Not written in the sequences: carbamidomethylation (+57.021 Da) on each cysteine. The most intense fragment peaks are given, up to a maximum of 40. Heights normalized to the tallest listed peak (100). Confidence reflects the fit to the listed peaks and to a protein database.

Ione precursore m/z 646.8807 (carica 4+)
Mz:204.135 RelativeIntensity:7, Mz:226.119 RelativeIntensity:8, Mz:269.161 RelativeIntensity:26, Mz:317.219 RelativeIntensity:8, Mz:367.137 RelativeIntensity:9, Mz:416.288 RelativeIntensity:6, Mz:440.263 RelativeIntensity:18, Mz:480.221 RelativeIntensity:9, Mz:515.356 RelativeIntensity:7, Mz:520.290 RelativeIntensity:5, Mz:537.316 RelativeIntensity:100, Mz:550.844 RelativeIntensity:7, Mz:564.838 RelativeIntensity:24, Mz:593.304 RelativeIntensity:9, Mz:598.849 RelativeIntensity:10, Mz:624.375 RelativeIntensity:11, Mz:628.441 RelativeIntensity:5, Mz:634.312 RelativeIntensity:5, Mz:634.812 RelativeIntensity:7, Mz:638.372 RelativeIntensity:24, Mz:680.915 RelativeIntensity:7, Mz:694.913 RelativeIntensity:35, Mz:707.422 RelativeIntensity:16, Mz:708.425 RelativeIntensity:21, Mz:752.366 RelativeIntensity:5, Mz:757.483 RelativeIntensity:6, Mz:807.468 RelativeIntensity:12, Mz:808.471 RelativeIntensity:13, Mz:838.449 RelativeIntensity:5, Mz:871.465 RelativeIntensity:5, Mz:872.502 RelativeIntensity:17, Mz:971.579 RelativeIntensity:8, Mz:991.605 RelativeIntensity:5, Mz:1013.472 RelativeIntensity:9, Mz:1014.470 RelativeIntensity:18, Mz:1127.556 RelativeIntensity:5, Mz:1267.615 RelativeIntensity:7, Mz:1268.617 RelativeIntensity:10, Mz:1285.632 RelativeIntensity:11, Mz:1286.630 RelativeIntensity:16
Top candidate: TRILVTHGIHFLPQVDEIVVLGK
Match probability: 99%
Not ruled out: none found
PTMs: none; Elemental formula: C120H198N32O31; Calculated monoisotopic mass: 2583.4901 Da; Error: +1.4 ppm; Bonds covered: 12 of 22
Fragment annotation: y2 (204.135); y3 (317.219); y4 (416.288); y5 (515.356); b10++ (564.838); y11++ (598.849); y6 (628.441); b11++ (638.372); b12++ (694.913); y7 (757.483); b14++ (807.468); y8 (872.502); y9 (971.579); b9 (991.605)
Probable second peptide in the scan: DNHLLGTFDLTGIPPAPR (3+, m/z 645.34): b3 (367.137); y4 (440.263); b4 (480.221); y5 (537.316); b5 (593.304); y7 (707.422); y8 (808.471); b9 (1013.472)

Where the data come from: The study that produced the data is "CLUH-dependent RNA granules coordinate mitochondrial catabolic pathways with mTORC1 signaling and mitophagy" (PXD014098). Sample species: Mus musculus. Recorded for this sample: material: primary hepatocytes; genotype: liver-specific Cluh knockout. Protease for the digest: trypsin. Which instrument and fragmentation? Q Exactive and HCD.